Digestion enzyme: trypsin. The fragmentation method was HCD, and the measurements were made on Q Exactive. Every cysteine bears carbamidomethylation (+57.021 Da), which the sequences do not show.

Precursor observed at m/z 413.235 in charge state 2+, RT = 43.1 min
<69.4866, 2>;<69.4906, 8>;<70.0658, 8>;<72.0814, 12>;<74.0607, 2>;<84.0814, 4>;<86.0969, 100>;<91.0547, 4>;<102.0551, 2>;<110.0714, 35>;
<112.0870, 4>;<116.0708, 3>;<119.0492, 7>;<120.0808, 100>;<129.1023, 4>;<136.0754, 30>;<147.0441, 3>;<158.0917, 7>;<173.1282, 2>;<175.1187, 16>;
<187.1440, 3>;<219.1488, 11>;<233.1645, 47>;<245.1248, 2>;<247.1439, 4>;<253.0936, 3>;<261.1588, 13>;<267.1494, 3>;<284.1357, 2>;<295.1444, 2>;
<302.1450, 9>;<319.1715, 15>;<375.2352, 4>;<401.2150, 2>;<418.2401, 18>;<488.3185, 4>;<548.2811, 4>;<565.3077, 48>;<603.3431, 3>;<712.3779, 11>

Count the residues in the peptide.
It contains 7 residues.

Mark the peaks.
72.0814 is immonium V | 86.0969 is immonium L/I | 112.0870 is immonium R-NH3 | 120.0808 is immonium F | 158.0917 is y1-NH3+ | 175.1187 is y1+ | 219.1488 is internal FV-CO | 233.1645 is a2+ | 245.1248 is y2-NH3+ | 247.1439 is internal FV | 261.1588 is b2+ | 267.1494 is internal FF-CO | 295.1444 is internal FF | 302.1450 is y3-NH3+ | 319.1715 is y3+ | 401.2150 is y4-NH3+ | 418.2401 is y4+ | 548.2811 is y5-NH3+ | 565.3077 is y5+ | 712.3779 is y6+

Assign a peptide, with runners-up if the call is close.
{"LFFVGSR": "very strong"}

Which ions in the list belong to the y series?
y1, y3, y4, y5 and y6.

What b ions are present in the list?
b2.

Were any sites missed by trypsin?
None present.

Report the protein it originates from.
Large neutral amino acids transporter small subunit 1 (SLC7A5, Q01650), residues 349 to 355 (other genes whose proteins hold it: 2).